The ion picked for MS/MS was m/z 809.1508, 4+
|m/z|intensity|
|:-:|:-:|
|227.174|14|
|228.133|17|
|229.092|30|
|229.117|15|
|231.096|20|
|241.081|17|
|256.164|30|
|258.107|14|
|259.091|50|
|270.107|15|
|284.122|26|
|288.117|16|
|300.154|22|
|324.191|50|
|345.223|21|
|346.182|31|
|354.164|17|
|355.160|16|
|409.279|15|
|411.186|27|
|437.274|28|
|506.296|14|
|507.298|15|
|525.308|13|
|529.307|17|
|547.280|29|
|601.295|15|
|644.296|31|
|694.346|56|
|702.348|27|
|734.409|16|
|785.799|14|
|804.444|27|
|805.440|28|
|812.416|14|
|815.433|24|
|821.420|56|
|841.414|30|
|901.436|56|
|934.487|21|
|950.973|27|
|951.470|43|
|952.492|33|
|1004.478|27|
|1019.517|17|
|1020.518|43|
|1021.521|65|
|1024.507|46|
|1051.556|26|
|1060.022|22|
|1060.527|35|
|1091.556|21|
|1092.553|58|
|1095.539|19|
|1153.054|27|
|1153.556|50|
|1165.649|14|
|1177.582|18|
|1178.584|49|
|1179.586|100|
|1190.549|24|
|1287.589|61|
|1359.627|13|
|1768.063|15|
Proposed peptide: ALALGASTVMMGSLLAATSEAPGEYFFSDGIR (confidence 0.90)
Modifications: none | Calculated mass: 3232.5784 Da | Mass error: -1.3 ppm | Cleavages seen: 8 of 31 | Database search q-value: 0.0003 | Protein match: Inosine-5'-monophosphate dehydrogenase (IMPDH2, A0A671YWZ2) | Position in protein: 417-448 | Measured neutral mass: 3232.574 Da | Residues the ladder does not order: A1-A3, L4-A21, G23-E24, S28-D29, G30-R32
Peak labels:
345.22 → y3
547.28 → y5
694.35 → y6
841.41 → y7
1004.48 → y8
1190.55 → y10
1287.59 → y11
644.30 → y11(2+)
256.16 → b3
Likely interfering peptide: EELGIEGTVDAAFVC[+57.0215]PNEHIVHIIQDGNR [z=4] - b2 259.09, y3 346.18, y6 702.35, y7 815.43, y8 952.49, y9 1051.56

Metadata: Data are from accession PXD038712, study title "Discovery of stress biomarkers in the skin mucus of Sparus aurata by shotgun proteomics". The sample under study is from Sparus aurata. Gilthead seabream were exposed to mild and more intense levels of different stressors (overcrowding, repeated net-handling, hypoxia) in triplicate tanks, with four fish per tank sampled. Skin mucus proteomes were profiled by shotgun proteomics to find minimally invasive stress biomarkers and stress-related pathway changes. Experimental condition: material: skin mucus; treatment: repeated net-handling. Proteins were digested with trypsin. The peptides were measured on Q Exactive.